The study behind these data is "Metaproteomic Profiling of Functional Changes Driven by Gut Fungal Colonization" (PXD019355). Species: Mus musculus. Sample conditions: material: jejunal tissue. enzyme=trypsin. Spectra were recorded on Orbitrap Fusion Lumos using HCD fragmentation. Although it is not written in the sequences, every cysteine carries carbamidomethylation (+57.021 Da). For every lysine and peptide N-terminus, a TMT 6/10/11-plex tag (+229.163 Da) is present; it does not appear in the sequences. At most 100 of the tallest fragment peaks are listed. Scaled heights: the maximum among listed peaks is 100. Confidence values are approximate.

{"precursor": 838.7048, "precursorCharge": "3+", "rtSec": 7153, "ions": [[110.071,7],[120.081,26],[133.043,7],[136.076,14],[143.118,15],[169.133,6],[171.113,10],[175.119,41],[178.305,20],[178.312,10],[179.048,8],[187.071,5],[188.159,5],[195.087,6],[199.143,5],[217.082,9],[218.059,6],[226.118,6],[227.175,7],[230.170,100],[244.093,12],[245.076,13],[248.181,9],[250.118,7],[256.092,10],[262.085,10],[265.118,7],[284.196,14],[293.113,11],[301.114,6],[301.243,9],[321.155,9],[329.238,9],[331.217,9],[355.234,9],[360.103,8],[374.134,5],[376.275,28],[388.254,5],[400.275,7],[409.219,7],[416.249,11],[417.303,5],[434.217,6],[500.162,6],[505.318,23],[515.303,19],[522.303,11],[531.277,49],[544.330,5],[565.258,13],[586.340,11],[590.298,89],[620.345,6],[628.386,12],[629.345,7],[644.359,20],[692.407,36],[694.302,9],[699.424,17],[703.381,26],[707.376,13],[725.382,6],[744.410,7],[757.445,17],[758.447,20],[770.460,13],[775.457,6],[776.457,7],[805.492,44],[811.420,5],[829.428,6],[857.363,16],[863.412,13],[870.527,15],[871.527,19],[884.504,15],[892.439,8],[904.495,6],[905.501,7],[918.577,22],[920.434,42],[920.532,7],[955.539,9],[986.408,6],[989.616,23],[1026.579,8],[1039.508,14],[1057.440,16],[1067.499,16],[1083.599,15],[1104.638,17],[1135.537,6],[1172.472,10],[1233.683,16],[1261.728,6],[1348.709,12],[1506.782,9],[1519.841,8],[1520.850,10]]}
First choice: TGSDICGFFQDAEYEMCVR (0.99)
Theoretical neutral mass: 2513.0864 Da
Precursor error: +2.4 ppm
Backbone bonds with an ion: 14 of 18
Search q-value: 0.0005
Source protein: Sucrase-isomaltase, intestinal (Mgam, A0A571BF69)
Species: Mus musculus
Precursor neutral mass: 2513.093 Da
Peak assignments: imm. F at 120.081, imm. C(cam) at 133.043, imm. Y at 136.076, y1 at 175.119, intact tag at 230.170, b1 at 331.217, y3 at 434.217, y4 at 565.258, b4 at 590.298, y5 at 694.302, b5 at 703.381, y6 at 857.363, b6 at 863.412, a7 at 892.439, b7 at 920.434, y7 at 986.408, a8 at 1039.508, y8 at 1057.440, b8 at 1067.499, y9 at 1172.472